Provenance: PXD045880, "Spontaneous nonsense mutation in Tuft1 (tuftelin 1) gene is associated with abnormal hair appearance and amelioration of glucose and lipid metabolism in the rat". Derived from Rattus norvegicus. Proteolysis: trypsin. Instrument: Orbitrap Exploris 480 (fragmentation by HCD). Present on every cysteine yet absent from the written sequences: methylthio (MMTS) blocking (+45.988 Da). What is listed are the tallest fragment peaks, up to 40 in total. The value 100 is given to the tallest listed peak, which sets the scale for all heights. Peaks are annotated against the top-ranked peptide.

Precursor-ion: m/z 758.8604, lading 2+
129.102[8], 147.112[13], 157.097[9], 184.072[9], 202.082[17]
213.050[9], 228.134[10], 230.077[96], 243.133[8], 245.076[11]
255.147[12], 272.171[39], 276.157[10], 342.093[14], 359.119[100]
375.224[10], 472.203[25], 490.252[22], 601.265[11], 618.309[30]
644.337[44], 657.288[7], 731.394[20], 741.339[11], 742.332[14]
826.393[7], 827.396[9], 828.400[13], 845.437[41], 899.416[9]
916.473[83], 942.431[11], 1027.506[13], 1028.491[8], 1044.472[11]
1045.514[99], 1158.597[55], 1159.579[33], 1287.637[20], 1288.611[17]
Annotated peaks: y1 +K 147.112, y2 +E 276.157, y3 +V 375.224, y4 +D 490.252, y5 +Q 618.309, y6 +I 731.394, y7 +N 845.437, y8 +A 916.473, y9 +E 1045.514, y10 +L 1158.597, y11 +E 1287.637, b2 +ND 230.077, b3 +E 359.119, b4 +L 472.203, b8 899.416, y1-H2O 129.102, y7-NH3 828.400, y9-H2O 1027.506, y9-NH3 1028.491, b2-NH3 213.050, b3-NH3 342.093, a2 202.082, int. NI 228.134, int. EL 243.133, int. DE 245.076
Best match: NDELEANIQDVEK [0.99]
Modified residues: none
Theoretical neutral mass: 1515.7053 Da
Explained intensity: 75%
Bond coverage: 11 of 12
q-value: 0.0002
Stretches of unproven order: N1-D2